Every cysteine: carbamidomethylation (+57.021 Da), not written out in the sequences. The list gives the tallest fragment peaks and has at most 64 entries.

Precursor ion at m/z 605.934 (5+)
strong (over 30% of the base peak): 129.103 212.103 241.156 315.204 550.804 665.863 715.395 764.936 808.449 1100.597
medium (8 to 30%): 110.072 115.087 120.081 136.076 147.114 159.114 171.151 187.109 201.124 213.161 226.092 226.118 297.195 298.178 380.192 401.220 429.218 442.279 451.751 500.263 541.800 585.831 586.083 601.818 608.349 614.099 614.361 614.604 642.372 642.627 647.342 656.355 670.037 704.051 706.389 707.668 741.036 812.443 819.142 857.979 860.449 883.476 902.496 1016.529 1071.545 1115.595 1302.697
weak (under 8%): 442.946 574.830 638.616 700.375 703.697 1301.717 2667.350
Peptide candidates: {"(+26.02)-LTGMAFRVPTPNVSVVDLTCRLEKPAK": 0.90}
Theoretical neutral mass: 3024.6253 Da
Intensity explained: 67%
Backbone bonds with an ion: 14 of 26
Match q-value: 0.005
Residues whose order the peaks leave open: L1-T2, F6-V8, P9-T10, P11-N12, L18-K24, P25-A26
Ions assigned: 147.114: y1+, 315.204: y3+, 608.349: y10++, 665.863: y11++, 715.395: y12++, 764.936: y13++, 808.449: y14++, 857.979: y15++, 241.156: b2+, 298.178: b3+, 429.218: b4+, 500.263: b5+, 902.496: b8+, 451.751: b8++, 1100.597: b10+, 550.804: b10++, 656.355: b12++, 129.103: y1-H2O+, 201.124: y2-NH3+, 297.195: y3-H2O+, 706.389: y12-H2O++, 541.800: b10-H2O++, 647.342: b12-H2O++, 213.161: a2+, 159.114: internal-VS-CO, 187.109: internal-VS, 212.103: internal-PN, 120.081: imm. F

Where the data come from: Species in the dataset: Anolis carolinensis and Pogona vitticeps. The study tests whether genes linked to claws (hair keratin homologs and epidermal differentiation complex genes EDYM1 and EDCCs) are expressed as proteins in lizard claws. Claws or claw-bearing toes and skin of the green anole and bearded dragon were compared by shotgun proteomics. Tissue lysed in urea/thiourea/CHAPSO/DTT at 70 °C, homogenized, reduced, alkylated, SP3 bead cleanup, trypsin/LysC digestion, SPE; nano-LC Ultimate 3000 with Orbitrap Exploris 480 and FAIMS. Sample conditions: material: back skin. Enzymatic digestion was performed using trypsin. Tandem mass spectra were obtained on Orbitrap Exploris 480 by means of HCD fragmentation.